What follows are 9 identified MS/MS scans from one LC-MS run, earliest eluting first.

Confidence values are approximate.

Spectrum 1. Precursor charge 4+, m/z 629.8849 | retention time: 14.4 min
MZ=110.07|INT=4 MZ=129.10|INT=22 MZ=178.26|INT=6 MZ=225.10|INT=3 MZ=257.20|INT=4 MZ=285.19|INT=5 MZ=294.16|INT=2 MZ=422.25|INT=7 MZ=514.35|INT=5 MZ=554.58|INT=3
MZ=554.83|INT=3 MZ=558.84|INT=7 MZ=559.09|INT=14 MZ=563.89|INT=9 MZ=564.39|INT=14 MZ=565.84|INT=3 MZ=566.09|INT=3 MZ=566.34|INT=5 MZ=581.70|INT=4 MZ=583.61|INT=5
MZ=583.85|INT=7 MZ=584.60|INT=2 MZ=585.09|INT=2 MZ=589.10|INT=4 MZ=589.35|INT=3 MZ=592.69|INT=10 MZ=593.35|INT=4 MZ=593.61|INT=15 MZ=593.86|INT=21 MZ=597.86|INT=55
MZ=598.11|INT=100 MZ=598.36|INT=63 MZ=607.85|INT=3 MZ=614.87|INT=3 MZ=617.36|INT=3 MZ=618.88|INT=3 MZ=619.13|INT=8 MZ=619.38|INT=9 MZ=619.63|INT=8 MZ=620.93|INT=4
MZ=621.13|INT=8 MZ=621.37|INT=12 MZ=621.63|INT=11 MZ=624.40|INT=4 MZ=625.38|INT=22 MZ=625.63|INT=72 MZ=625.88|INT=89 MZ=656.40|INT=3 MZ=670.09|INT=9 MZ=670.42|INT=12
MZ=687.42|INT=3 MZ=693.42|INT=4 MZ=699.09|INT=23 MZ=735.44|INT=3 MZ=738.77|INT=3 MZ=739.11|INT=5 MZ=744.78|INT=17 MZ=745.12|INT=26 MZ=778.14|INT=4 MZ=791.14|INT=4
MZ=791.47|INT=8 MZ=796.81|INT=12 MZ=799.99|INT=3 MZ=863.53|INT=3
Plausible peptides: {"KGVHSHKKKKIRTSPTFRRPK": "very likely, 90%"}
Chemical formula: C112H194N40O26 | Monoisotopic mass: 2515.5088 Da | Bond coverage: 7 of 20
Fragment annotation: y20 4+ iso1 = 598.11 | parent-NH3 4+ iso1 = 625.88 | parent-NH3 4+ = 625.63 | y20 4+ iso2 = 598.36 | y20 4+ = 597.86 | y18 3+ iso1 = 745.12 | y17 3+ = 699.09 | parent-H2O 4+ = 625.38 | y1-H2O = 129.10 | y18 3+ = 744.78 | y18 4+ iso1 = 559.09 | y16 3+ iso1 = 670.42 | y20 3+ = 796.81 | y16 3+ = 670.09 | b4 = 422.25 | y19 4+ iso1 = 583.85 | y18 4+ = 558.84 | y19 4+ = 583.61 | b3 = 285.19 | y14 3+ = 581.70 | immonium H = 110.07 | y15 3+ = 624.40 | a3 = 257.20 | b14-NH3 2+ = 799.99 | y14-NH3 2+ = 863.53 | y12-NH3 2+ = 735.44 | int. GVH = 294.16

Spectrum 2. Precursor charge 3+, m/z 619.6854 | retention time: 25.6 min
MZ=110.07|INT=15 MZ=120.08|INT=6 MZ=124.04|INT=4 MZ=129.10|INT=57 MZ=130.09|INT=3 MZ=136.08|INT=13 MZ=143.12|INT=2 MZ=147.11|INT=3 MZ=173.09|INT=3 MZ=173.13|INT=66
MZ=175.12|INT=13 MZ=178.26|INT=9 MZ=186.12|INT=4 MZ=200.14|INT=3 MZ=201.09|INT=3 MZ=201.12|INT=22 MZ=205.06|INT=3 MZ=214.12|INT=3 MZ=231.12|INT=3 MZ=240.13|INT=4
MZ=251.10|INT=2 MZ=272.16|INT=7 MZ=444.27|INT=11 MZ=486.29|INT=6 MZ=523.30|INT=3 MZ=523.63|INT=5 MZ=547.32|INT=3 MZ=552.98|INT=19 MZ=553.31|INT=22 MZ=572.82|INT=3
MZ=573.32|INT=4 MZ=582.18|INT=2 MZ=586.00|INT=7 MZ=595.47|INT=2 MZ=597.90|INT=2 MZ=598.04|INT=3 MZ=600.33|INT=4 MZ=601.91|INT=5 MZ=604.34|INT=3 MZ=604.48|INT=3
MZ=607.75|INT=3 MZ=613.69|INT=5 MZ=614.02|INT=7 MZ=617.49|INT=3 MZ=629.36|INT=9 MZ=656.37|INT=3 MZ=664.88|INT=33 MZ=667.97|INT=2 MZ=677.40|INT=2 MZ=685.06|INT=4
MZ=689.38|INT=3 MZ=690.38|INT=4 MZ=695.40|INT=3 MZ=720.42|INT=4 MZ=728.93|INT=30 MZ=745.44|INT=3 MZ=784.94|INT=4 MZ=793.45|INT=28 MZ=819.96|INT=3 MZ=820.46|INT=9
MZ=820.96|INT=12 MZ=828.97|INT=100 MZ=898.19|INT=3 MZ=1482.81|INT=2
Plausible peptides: {"TVAEKALQEYRKKHR": "near certain, 99%"}
Chemical formula: C81H137N27O23 | Monoisotopic mass: 1856.0381 Da | Bond coverage: 9 of 14
Fragment annotation: y13 2+ = 828.97 | a2 = 173.13 | y10 2+ = 664.88 | y11 2+ = 728.93 | y12 2+ = 793.45 | b2 = 201.12 | y13 3+ iso1 = 553.31 | y13 3+ = 552.98 | immonium H = 110.07 | immonium Y = 136.08 | y1 = 175.12 | y13-NH3 2+ iso1 = 820.96 | y6 2+ = 444.27 | y9 2+ = 629.36 | y13-NH3 2+ = 820.46 | y14 3+ = 586.00 | b3 = 272.16 | parent-NH3 3+ = 614.02 | parent-H2O 3+ = 613.69 | y11-NH3 2+ = 720.42 | b6 = 600.33 | y12-NH3 2+ = 784.94 | int. AE-CO = 173.09 | y10-NH3 2+ = 656.37 | b7-H2O = 695.40 | int. AE = 201.09 | y13-H2O 2+ = 819.96 | y8 2+ = 572.82 | int. KA = 200.14

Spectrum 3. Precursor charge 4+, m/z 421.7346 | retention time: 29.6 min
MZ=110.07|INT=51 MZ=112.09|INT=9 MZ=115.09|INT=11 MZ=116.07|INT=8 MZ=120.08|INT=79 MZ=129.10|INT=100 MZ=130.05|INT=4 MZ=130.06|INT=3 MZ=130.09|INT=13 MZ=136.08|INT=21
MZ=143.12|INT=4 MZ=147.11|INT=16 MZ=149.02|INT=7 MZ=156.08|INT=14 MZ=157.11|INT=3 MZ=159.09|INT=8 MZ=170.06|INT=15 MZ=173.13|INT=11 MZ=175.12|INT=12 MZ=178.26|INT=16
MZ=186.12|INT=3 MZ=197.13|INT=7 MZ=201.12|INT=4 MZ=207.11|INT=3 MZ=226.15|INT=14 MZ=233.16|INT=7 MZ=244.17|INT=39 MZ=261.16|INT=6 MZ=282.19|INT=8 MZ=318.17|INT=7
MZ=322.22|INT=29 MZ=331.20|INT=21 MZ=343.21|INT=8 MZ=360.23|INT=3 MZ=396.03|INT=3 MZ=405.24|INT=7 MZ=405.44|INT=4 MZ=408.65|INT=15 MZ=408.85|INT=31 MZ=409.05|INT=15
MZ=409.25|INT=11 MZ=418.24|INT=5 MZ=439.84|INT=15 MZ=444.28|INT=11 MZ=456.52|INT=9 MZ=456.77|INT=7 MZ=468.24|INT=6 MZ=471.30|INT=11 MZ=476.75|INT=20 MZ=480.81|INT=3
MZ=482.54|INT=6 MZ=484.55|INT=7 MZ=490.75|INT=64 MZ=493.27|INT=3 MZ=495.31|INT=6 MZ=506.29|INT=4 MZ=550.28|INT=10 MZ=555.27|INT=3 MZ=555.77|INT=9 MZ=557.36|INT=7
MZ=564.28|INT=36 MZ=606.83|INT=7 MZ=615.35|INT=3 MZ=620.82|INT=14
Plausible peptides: {"RVSKEQDHFLISPK": "near certain, 99%"}
Chemical formula: C75H122N22O22 | Monoisotopic mass: 1682.9104 Da | Bond coverage: 8 of 13
Fragment annotation: y1-H2O = 129.10 | b2-NH3 2+ = 120.08 | b8 2+ = 490.75 | immonium H = 110.07 | y2 = 244.17 | b9 2+ = 564.28 | y3 = 331.20 | y1 = 147.11 | y2-H2O = 226.15 | b10 2+ = 620.82 | y1-NH3 = 130.09 | y4 = 444.28 | int. IS-CO = 173.13 | b4 = 471.30 | immonium R-NH3 = 112.09 | b9-NH3 2+ = 555.77 | b3 = 343.21 | int. FL-CO = 233.16 | y5 = 557.36 | int. FL = 261.16 | int. IS = 201.12 | b9-H2O 2+ = 555.27

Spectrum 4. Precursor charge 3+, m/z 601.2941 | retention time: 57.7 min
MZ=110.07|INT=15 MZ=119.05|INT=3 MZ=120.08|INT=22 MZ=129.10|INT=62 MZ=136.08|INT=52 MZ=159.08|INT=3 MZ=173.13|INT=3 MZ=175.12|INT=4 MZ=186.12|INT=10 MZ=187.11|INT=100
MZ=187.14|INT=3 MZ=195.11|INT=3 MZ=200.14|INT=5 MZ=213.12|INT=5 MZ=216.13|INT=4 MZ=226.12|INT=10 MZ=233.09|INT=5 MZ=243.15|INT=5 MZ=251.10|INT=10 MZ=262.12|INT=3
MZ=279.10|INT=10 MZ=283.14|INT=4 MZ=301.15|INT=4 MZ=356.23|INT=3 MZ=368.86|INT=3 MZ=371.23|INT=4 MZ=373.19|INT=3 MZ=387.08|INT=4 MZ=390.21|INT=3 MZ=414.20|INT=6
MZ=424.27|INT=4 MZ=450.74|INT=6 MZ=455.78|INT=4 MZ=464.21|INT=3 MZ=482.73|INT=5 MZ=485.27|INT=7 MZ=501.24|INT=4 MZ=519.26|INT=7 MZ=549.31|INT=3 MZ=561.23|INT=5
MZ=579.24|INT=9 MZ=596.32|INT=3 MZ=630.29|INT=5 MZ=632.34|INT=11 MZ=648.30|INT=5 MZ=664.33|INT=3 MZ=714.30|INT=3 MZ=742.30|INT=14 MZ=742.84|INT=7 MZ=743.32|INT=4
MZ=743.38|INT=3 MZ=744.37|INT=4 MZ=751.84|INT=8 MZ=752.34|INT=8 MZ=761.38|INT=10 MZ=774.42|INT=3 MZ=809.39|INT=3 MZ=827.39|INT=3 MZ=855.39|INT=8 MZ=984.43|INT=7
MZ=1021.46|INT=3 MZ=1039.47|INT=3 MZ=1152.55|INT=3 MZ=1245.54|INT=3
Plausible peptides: {"YDGKDYIEFNKEIPA": "near certain, 99%"}
Chemical formula: C83H120N18O27 | Monoisotopic mass: 1800.8570 Da | Bond coverage: 9 of 14
Fragment annotation: y2 = 187.11 | immonium Y = 136.08 | immonium F = 120.08 | b6 = 742.30 | b2 = 279.10 | int. GK = 186.12 | a2 = 251.10 | b5 = 579.24 | b7 = 855.39 | b12 2+ iso1 = 752.34 | b12 2+ = 751.84 | int. EFNK = 519.26 | int. NKEI = 485.27 | b8 = 984.43 | b12-H2O 2+ = 742.84 | int. NK = 243.15 | b5-H2O = 561.23 | int. DGK = 301.15 | int. KEI = 371.23 | int. FNK = 390.21 | b10 = 1245.54 | b4 = 464.21 | int. FN = 262.12 | a7 = 827.39

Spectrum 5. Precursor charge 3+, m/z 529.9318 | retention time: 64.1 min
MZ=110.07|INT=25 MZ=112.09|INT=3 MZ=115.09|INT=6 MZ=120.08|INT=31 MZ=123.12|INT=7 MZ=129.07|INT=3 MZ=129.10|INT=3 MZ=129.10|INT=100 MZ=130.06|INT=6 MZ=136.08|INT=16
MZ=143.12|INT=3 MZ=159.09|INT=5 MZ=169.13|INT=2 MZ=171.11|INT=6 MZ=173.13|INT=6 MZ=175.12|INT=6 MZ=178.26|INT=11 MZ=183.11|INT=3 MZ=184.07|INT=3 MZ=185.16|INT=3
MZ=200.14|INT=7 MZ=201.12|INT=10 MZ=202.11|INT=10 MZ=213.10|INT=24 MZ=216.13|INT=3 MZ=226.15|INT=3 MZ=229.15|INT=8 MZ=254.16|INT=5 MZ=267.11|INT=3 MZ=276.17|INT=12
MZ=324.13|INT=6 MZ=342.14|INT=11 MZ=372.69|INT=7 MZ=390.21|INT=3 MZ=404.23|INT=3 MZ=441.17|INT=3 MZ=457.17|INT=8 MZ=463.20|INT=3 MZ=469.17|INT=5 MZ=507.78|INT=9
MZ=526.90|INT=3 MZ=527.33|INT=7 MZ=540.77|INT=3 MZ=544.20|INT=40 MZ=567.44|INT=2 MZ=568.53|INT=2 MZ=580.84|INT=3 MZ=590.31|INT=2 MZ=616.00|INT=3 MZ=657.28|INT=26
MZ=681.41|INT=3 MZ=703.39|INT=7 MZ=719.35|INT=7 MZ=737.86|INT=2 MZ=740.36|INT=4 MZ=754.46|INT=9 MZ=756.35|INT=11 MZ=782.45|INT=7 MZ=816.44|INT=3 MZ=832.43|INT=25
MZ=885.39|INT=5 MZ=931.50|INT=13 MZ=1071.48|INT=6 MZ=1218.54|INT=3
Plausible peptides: {"IGAKFWEVISDEHG": "near certain, 99%"}
Chemical formula: C73H106N18O22 | Monoisotopic mass: 1586.7729 Da | Bond coverage: 11 of 13
Fragment annotation: y5 = 544.20 | immonium F = 120.08 | y6 = 657.28 | b7 = 832.43 | immonium H = 110.07 | y2 = 213.10 | b8 = 931.50 | int. KF = 276.17 | y7 = 756.35 | y3 = 342.14 | int. IS = 201.12 | y4 = 457.17 | int. AK = 200.14 | b6 = 703.39 | y3-H2O = 324.13 | b2 = 171.11 | y9 = 1071.48 | int. IS-CO = 173.13 | int. SDEH = 469.17 | immonium W = 159.09 | y8 = 885.39 | int. FWE = 463.20 | int. GAKF = 404.23 | int. EH = 267.11 | a2 = 143.12 | y10 = 1218.54 | int. GA = 129.07 | int. IS-H2O = 183.11 | y13 2+ = 737.86

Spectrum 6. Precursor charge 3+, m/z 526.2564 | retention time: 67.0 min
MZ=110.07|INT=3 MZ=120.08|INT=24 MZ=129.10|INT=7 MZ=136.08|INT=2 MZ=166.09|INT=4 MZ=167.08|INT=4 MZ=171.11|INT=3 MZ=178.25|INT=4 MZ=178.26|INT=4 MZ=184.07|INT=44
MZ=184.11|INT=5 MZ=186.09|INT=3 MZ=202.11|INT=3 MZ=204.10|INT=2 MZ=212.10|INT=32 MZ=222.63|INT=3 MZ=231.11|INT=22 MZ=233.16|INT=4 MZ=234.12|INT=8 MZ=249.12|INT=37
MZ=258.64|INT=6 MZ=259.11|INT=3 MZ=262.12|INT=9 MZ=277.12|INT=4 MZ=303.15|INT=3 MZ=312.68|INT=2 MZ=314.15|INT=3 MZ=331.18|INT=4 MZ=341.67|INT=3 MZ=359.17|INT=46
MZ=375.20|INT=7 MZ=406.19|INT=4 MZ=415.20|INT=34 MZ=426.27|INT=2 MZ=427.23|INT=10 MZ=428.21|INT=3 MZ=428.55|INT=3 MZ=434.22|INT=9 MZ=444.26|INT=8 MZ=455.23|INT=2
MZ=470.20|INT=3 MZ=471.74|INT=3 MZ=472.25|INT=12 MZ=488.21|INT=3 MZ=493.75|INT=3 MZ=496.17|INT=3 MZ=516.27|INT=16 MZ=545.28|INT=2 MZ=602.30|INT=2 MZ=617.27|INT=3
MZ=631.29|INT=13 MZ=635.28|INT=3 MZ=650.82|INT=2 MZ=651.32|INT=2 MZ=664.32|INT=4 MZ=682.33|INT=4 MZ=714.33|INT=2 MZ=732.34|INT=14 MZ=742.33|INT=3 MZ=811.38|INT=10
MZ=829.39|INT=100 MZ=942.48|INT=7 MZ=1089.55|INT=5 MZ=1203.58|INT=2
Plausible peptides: {"EFPNFIPTDGRHF": "near certain, 99%"}
Chemical formula: C74H101N19O20 | Monoisotopic mass: 1575.7470 Da | Bond coverage: 10 of 12
Fragment annotation: y7 = 829.39 | int. FPN = 359.17 | a2 = 249.12 | y7 2+ = 415.20 | int. PN = 212.10 | immonium F = 120.08 | y4 = 516.27 | y6 = 732.34 | y5 = 631.29 | int. PNFI = 472.25 | y7-H2O = 811.38 | y11 3+ = 434.22 | int. NF = 262.12 | int. NF-CO = 234.12 | y8 = 942.48 | int. NFI = 375.20 | y4 2+ = 258.64 | y9 = 1089.55 | int. PN-CO = 184.11 | int. PTDGRH = 664.32 | y7-H2O 2+ = 406.19 | y1 = 166.09 | b2 = 277.12 | y8 2+ = 471.74 | b2-H2O = 259.11 | b5 = 635.28 | immonium H = 110.07 | y2 = 303.15 | b4-H2O = 470.20 | b5-H2O = 617.27 | b4 = 488.21 | y11 2+ iso1 = 651.32 | y10 2+ = 602.30 | y9 2+ = 545.28 | y11 2+ = 650.82 | y10 = 1203.58 | y6-H2O = 714.33

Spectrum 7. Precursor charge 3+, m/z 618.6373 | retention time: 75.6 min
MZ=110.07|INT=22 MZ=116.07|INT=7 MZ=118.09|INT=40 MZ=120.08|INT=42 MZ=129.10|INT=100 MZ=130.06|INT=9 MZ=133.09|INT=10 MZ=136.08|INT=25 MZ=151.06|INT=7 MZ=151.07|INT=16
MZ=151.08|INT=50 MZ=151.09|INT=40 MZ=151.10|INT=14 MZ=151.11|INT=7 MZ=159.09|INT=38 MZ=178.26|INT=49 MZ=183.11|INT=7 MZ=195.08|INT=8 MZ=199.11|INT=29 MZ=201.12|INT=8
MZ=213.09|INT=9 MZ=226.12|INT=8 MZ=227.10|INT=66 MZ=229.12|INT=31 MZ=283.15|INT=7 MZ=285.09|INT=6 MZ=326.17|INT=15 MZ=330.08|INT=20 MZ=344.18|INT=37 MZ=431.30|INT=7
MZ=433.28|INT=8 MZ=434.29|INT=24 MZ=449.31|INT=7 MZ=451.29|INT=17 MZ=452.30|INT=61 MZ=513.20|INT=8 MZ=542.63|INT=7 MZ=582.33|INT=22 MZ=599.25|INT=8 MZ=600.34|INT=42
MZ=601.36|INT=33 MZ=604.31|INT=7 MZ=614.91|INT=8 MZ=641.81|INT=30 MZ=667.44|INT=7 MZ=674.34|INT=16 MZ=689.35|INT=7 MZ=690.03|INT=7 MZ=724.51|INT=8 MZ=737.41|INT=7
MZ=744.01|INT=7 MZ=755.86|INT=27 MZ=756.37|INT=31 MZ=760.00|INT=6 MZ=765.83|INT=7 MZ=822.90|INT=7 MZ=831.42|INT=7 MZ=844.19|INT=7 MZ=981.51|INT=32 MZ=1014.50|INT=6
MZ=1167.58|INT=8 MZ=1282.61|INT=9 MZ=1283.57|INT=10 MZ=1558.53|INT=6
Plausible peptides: {"VKDKFSEFWDLDPEV": "very likely, 90%"}
Chemical formula: C87H124N18O27 | Monoisotopic mass: 1852.8883 Da | Bond coverage: 5 of 14
Fragment annotation: immonium F = 120.08 | y1 = 118.09 | immonium W = 159.09 | y3 = 344.18 | b8 = 981.51 | y2-H2O = 229.12 | b12 2+ iso1 = 756.37 | b10 2+ = 641.81 | b12 2+ = 755.86 | b3-NH3 = 326.17 | b10 = 1282.61 | b9 = 1167.58 | b11-H2O 2+ = 689.35

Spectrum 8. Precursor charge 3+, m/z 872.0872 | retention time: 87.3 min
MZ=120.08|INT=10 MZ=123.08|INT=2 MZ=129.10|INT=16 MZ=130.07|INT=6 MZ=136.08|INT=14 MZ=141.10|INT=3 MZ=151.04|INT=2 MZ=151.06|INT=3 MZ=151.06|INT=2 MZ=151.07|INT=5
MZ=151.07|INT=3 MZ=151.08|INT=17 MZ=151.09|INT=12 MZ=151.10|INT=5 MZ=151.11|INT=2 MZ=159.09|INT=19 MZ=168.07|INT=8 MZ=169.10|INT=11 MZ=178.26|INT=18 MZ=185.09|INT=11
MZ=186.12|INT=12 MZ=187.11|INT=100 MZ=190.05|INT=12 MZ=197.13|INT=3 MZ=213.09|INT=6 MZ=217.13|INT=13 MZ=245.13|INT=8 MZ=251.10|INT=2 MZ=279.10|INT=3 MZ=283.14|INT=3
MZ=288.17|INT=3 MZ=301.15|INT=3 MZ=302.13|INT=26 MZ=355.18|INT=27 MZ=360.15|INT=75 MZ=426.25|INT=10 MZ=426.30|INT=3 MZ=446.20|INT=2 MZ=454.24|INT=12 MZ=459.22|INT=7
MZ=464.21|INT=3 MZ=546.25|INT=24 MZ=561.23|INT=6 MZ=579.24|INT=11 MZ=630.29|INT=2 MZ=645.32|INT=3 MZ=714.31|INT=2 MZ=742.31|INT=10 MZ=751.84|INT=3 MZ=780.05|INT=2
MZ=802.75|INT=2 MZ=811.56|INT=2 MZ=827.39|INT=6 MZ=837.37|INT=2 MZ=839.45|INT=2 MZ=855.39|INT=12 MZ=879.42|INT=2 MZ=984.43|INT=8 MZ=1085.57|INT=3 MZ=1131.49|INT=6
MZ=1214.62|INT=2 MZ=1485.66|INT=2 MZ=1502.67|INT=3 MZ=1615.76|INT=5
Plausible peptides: {"YDGKDYIEFNKEIPAWVPFDPA": "near certain, 99%"}
Chemical formula: C125H172N26O36 | Monoisotopic mass: 2613.2428 Da | Bond coverage: 13 of 21
Fragment annotation: y2 = 187.11 | int. PFD = 360.15 | int. PAW = 355.18 | y3 = 302.13 | y5 = 546.25 | immonium W = 159.09 | immonium Y = 136.08 | int. PF-CO = 217.13 | int. GK = 186.12 | int. PAWV = 454.24 | b7 = 855.39 | int. DP-CO = 185.09 | y2-H2O = 169.10 | b5 = 579.24 | b6 = 742.31 | immonium F = 120.08 | b8 = 984.43 | int. PF = 245.13 | int. VPFD = 459.22 | int. DP = 213.09 | b5-H2O = 561.23 | a7 = 827.39 | b9 = 1131.49 | b13 = 1615.76 | b2 = 279.10 | y6 = 645.32 | b4 = 464.21 | b12 2+ = 751.84 | int. VP = 197.13 | int. DGK = 301.15 | b12 = 1502.67 | a6 = 714.31 | a2 = 251.10 | b12-NH3 = 1485.66 | b7-H2O = 837.37 | b4-H2O = 446.20

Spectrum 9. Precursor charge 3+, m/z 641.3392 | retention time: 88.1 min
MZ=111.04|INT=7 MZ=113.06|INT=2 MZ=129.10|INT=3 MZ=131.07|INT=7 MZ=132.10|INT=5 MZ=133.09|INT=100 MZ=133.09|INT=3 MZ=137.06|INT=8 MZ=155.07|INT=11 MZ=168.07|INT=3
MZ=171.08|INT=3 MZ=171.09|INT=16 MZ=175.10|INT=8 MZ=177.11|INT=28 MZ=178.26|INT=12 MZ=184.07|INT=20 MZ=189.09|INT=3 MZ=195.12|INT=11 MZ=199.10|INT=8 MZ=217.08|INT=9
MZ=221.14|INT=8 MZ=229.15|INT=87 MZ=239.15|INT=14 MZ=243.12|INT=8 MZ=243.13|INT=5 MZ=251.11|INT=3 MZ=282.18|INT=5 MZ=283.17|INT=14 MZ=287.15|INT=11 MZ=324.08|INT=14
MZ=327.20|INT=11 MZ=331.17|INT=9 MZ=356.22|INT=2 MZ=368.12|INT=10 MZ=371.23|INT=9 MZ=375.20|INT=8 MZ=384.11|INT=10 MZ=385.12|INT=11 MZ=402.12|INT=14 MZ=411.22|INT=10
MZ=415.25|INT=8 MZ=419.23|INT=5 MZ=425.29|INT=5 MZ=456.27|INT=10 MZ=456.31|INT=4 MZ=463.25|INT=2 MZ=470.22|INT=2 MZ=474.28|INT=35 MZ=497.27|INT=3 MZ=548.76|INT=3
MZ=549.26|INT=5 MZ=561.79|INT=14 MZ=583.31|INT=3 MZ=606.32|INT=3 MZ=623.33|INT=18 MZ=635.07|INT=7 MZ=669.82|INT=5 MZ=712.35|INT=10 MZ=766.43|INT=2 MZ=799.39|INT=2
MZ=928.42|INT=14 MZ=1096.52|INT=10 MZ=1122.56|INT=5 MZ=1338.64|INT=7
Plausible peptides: {"TDPEKEVEPALELLEPI": "very likely, 90%"}
Chemical formula: C86H140N18O31 | Monoisotopic mass: 1920.9932 Da | Bond coverage: 7 of 16
Fragment annotation: y2 = 229.15 | b8 = 928.42 | int. EPAL = 411.22 | b10 = 1096.52 | int. PEKEVE = 712.35 | b2 = 217.08 | b12 = 1338.64 | int. PAL = 282.18 | b12 2+ = 669.82 | y1 = 132.10 | int. PEKEV = 583.31 | a2 = 189.09 | b10 2+ = 548.76 | int. LEL = 356.22 | b7 = 799.39 | int. DPEK = 470.22

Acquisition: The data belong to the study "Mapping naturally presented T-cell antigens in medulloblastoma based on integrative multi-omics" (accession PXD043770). The specimen is from Homo sapiens. Recorded for this sample: material: brain tumor tissue; clinical group: medulloblastoma; extract: HLA class II immunoprecipitation (Tü39 and L243). The peptides under study were measured in the absence of a protease digestion step. Acquisition: HCD on Orbitrap Fusion Lumos.